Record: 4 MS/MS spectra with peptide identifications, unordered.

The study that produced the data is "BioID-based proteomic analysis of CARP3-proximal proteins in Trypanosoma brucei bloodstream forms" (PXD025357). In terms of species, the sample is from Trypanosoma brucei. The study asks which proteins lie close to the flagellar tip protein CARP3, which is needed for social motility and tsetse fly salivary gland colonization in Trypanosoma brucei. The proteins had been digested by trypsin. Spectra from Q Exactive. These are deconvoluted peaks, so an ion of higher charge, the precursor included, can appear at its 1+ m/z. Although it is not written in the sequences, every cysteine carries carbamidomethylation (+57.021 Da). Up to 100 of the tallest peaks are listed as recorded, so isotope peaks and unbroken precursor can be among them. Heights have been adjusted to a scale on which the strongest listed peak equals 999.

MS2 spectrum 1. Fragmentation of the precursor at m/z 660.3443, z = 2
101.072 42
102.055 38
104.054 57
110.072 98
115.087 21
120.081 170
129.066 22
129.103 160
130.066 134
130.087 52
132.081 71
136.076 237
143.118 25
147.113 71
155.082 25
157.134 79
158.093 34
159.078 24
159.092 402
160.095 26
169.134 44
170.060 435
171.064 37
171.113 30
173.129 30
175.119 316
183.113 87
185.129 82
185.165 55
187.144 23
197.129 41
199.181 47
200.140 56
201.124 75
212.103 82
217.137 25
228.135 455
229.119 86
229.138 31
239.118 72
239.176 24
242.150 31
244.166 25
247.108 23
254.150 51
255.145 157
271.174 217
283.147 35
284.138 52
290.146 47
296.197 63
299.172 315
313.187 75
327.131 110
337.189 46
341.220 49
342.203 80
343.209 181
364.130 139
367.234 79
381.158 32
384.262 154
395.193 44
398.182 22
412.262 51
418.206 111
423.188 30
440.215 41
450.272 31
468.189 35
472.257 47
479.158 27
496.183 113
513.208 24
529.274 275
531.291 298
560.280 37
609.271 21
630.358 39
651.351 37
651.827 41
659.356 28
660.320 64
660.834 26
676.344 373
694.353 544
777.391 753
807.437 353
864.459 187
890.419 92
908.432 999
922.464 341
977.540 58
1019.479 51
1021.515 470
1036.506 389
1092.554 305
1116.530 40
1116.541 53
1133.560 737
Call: AGVALMTFGEAPR [0.99]
Share of listed intensity explained: 42%
What each peak is:
  175.119 y1
  343.209 y3
  472.257 y4
  529.274 y5
  676.344 y6
  777.391 y7
  908.432 y8
  1021.515 y9
  1092.554 y10
  129.066 b2
  228.135 b3
  299.172 b4
  158.093 y1-NH3
  255.145 y2-NH3
  890.419 y8-H2O
  101.072 a2
  200.140 a3
  651.827 parent-NH3²⁺
  143.118 VA-CO internal
  157.134 AL-CO internal
  171.113 VA internal
  185.129 AL internal
  341.220 GVAL internal
  102.055 Imm-E
  104.054 Imm-M
  120.081 Imm-F
  229.138 b3 iso1

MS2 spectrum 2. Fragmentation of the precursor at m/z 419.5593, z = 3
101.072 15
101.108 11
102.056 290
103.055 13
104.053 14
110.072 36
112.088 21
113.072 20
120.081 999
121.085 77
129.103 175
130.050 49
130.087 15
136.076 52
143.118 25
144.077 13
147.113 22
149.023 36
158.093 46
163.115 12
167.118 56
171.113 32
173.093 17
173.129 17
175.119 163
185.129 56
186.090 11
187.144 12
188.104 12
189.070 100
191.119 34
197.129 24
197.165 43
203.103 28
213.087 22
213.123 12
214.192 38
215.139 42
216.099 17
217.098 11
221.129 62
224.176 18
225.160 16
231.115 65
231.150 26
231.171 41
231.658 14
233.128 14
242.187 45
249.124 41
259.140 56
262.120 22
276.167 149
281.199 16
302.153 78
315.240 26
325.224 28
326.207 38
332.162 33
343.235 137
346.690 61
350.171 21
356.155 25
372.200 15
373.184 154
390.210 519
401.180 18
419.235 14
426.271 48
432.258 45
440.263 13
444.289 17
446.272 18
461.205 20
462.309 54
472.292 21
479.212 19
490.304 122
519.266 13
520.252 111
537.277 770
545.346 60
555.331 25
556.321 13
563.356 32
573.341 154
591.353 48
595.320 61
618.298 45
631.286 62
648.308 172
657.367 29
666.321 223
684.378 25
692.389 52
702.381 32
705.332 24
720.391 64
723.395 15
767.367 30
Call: KITFTEFNTR [0.99]
Share of listed intensity explained: 74%
What each peak is:
  175.119 y1
  276.167 y2
  390.210 y3
  537.277 y4
  666.321 y5
  767.367 y6
  242.187 b2
  343.235 b3
  490.304 b4
  591.353 b5
  720.391 b6
  158.093 y1-NH3
  259.140 y2-NH3
  372.200 y3-H2O
  373.184 y3-NH3
  519.266 y4-H2O
  520.252 y4-NH3
  648.308 y5-H2O
  224.176 b2-H2O
  225.160 b2-NH3
  325.224 b3-H2O
  326.207 b3-NH3
  163.115 b3-H2O²⁺
  472.292 b4-H2O
  573.341 b5-H2O
  702.381 b6-H2O
  101.108 a1
  214.192 a2
  315.240 a3
  462.309 a4
  563.356 a5
  187.144 IT-CO internal
  188.104 NT-CO internal
  197.129 IT-H2O internal
  215.139 IT internal
  216.099 NT internal
  221.129 TF-CO internal
  231.115 TF-H2O internal
  249.124 TF internal
  262.120 FN internal
  332.162 TFT-H2O internal
  350.171 TFT internal
  479.212 TFTE internal
  102.056 Imm-E
  112.088 Imm-R-NH3
  120.081 Imm-F
  121.085 Imm-F iso1

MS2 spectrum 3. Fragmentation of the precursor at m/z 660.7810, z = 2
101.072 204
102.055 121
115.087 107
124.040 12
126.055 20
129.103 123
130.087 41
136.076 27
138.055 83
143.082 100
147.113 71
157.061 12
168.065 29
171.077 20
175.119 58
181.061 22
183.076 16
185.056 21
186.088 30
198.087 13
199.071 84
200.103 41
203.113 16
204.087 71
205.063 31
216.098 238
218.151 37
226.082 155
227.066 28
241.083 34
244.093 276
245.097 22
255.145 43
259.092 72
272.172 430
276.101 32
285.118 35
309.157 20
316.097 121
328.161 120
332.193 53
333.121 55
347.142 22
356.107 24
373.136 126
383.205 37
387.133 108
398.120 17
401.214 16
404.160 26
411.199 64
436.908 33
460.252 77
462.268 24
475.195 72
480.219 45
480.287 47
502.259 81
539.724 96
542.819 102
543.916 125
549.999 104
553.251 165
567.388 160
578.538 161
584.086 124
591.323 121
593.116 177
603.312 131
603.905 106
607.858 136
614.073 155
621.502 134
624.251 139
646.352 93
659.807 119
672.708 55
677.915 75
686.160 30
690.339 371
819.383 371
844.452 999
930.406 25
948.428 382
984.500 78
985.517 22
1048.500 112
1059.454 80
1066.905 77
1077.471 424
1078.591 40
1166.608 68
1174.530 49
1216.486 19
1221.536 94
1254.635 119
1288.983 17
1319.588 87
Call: NEEEESTTEPR [0.99]
Share of listed intensity explained: 35%
What each peak is:
  175.119 y1
  272.172 y2
  401.214 y3
  502.259 y4
  603.312 y5
  690.339 y6
  819.383 y7
  948.428 y8
  1077.471 y9
  244.093 b2
  373.136 b3
  255.145 y2-NH3
  383.205 y3-H2O
  930.406 y8-H2O
  1059.454 y9-H2O
  226.082 b2-H2O
  227.066 b2-NH3
  356.107 b3-NH3
  216.098 a2
  102.055 Imm-E
  245.097 b2 iso1

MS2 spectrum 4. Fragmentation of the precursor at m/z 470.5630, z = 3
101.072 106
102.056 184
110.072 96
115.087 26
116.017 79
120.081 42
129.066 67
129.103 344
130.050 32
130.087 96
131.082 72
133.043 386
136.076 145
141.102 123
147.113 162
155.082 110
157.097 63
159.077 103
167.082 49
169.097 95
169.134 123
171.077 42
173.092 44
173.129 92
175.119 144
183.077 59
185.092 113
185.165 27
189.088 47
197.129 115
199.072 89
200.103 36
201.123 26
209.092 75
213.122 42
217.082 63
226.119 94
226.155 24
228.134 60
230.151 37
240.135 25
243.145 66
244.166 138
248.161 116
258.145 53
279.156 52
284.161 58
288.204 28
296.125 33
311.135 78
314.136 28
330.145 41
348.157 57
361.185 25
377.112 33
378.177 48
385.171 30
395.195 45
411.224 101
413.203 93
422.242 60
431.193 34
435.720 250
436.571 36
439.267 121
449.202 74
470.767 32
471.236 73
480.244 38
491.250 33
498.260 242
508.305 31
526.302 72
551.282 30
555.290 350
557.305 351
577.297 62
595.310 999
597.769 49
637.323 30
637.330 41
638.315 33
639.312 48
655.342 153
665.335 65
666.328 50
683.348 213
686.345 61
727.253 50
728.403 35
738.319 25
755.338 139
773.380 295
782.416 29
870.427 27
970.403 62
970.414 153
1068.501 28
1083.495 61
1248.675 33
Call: NKPVSECPSYTK [0.99]
Share of listed intensity explained: 44%
What each peak is:
  147.113 y1
  248.161 y2
  411.224 y3
  498.260 y4
  595.310 y5
  755.338 y6
  378.177 y6²⁺
  243.145 b2
  439.267 b4
  526.302 b5
  655.342 b6
  129.103 y1-H2O
  130.087 y1-NH3
  230.151 y2-H2O
  480.244 y4-H2O
  577.297 y5-H2O
  738.319 y6-NH3
  639.312 y11-H2O²⁺
  226.119 b2-NH3
  422.242 b4-NH3
  637.330 b6-H2O
  638.315 b6-NH3
  284.161 PVS internal
  330.145 PSY-H2O internal
  348.157 PSY internal
  377.112 SEC internal
  413.203 PVSE internal
  449.202 PSYT internal
  102.056 Imm-E
  133.043 Imm-C(cam)
  136.076 Imm-Y